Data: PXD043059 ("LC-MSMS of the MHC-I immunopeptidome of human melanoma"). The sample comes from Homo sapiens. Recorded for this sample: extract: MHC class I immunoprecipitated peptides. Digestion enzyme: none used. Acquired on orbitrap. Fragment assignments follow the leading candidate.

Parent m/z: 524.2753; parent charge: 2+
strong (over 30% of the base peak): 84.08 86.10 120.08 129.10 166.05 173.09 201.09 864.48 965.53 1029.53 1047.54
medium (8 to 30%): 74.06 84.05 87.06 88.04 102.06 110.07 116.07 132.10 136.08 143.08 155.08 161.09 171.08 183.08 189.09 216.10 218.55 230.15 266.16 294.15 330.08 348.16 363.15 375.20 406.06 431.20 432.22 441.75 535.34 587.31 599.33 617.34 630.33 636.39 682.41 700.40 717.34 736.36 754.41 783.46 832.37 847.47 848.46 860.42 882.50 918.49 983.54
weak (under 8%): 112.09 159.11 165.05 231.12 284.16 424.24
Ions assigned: y1 +M[+15.9949] 166.05; y2 +K 294.15; y3 +H 431.20; y4 +R 587.31; y5 +L 700.40; y6 +F 847.47; y6^2 424.24; y7 +A 918.49; b2 +EA 201.09; b3 +F 348.16; b5 +LR 617.34; b6 +H 754.41; b7 +K 882.50; b7^2 441.75; y2-CH4SO 230.15; y5-CH4SO 636.39; y6-CH4SO 783.46; b2-H2O 183.08; b5-H2O 599.33; b7-H2O 864.48; a1 102.06; a2 173.09; parent 1047.54; int LRHK 535.34; imm. E-H2O 84.05; imm. K-NH3 84.08; imm. L/I 86.10; imm. H 110.07; imm. R-NH3 112.09; imm. F 120.08
Matches:
- EAFLRHKM[+15.9949] | confident
Modified residues: oxidation on M8
Calculated mass: 1046.5331 Da
Bonds covered: 7 of 7
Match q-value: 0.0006
Order not fixed by the main ion series: none